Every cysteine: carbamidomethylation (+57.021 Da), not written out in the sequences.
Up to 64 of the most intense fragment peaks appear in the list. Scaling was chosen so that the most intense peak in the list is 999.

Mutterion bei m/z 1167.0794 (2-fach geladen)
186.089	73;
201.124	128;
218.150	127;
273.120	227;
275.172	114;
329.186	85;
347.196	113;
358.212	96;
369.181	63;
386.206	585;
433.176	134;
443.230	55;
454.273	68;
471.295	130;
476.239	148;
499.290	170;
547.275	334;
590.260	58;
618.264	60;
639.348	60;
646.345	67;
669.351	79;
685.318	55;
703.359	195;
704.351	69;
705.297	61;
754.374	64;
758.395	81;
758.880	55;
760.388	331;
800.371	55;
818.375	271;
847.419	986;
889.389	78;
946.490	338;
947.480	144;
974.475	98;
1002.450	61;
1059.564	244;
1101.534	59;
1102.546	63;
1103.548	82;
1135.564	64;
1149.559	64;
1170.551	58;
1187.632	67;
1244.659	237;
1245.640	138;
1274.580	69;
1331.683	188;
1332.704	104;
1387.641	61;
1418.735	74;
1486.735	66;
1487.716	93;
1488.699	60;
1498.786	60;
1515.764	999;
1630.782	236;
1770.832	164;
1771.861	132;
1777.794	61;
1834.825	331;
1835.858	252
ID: ISGQIGM[Oxidation]DPSSGQLVSGGVAEEAK (prob. 99%)
Modifications: oxidation on M7 | Calculated mass: 2332.1217 Da | Bonds covered: 18 of 23 | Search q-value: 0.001 | Protein match: 2-iminobutanoate/2-iminopropanoate deaminase (RIDA, P52758) | Residues: 33-56 | Taxon: Homo sapiens
Ion assignments: y2 +AK (218.150); y3 +E (347.196); y4 +E (476.239); y5 +A (547.275); y6 +V (646.345); y7 +G (703.359); y8 +G (760.388); y9 +S (847.419); y10 +V (946.490); y11 +L (1059.564); y12 +Q (1187.632); y13 +G (1244.659); y14 +S (1331.683); y15 +S (1418.735); y16 +P (1515.764); y16^2+ (758.395); y20^2+ (974.475); b2 +IS (201.124); b4 +GQ (386.206); b5 +I (499.290); b8 +GM[Oxidation]D (818.375); b10 +PS (1002.450); b13 +SGQ (1274.580); b14 +L (1387.641); b15 +V (1486.735); b17 +SG (1630.782); y3-H2O (329.186); y23-H2O^2+ (1101.534); b4-NH3 (369.181); b7-CH4SO (639.348); b8-CH4SO (754.374); b8-H2O (800.371); a4 (358.212); a5 (471.295); int. GQ (186.089); int. SGQ (273.120); int. IGM[Oxidation]D (433.176)

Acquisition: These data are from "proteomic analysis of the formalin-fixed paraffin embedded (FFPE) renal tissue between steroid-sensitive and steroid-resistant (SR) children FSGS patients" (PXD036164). Species: Homo sapiens. Recorded for this sample: material: kidney biopsy, formalin-fixed paraffin-embedded; clinical group: focal segmental glomerulosclerosis (children). Protease: trypsin. The measurements used Q Exactive HF as the mass spectrometer and HCD for fragmentation.